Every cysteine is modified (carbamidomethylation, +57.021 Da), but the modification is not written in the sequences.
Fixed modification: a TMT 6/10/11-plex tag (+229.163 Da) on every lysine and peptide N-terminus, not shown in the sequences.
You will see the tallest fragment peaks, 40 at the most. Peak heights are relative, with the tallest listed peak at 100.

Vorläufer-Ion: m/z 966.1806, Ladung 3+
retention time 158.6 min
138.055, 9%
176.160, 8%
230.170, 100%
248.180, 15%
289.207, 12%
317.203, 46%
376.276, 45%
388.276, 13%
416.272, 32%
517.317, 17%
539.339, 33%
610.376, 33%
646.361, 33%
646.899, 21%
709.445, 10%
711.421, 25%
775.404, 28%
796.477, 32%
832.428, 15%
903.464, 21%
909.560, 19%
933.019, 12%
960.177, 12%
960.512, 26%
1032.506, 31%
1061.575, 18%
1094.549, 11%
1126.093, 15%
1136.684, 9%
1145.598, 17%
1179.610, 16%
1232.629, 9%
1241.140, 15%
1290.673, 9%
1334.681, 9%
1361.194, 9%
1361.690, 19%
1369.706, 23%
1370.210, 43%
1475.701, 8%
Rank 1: SVTEQ[Deamidated]GAELSNEERNLLSVAYK (near certain, 99%)
PTMs: deamidation on Q5
Monoisotopic mass: 2895.5231 Da
Error: -1.1 ppm
Matched intensity: 85%
Bond coverage: 19 of 21
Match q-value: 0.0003
From protein: 14-3-3 protein zeta/delta (YWHAZ, P63104)
Position in protein: 28-49
Observed mass: 2895.520 Da
Order not fixed by the main ion series: N11-E12, N15-L16
Labelled peaks:
230.170	intact tag
289.207	a1
317.203	b1
376.276	y1
388.276	a2
416.272	b2
517.317	b3
539.339	y2
610.376	y3
646.361	b4
646.899	y9++
709.445	y4
711.421	y10++
775.404	b5
796.477	y5
832.428	b6
903.464	b7
909.560	y6
933.019	y14++
960.177	precursor-H2O+++
960.512	precursor-NH3+++
1032.506	b8
1061.575	y17++
1094.549	b18++
1126.093	y18++
1136.684	y8
1145.598	b9
1179.610	b20++
1232.629	b10
1241.140	y20++
1290.673	y21++
1475.701	b12

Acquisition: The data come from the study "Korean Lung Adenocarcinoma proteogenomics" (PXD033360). Origin (species): Homo sapiens. Experimental condition: material: lung tissue; clinical group: never-smoker lung adenocarcinoma without EGFR or ALK alteration; extract: tryptic peptides, high-pH reversed-phase fraction, global proteome; fraction: 5. Proteins were subjected to digestion with trypsin. Setup: Q Exactive, HCD.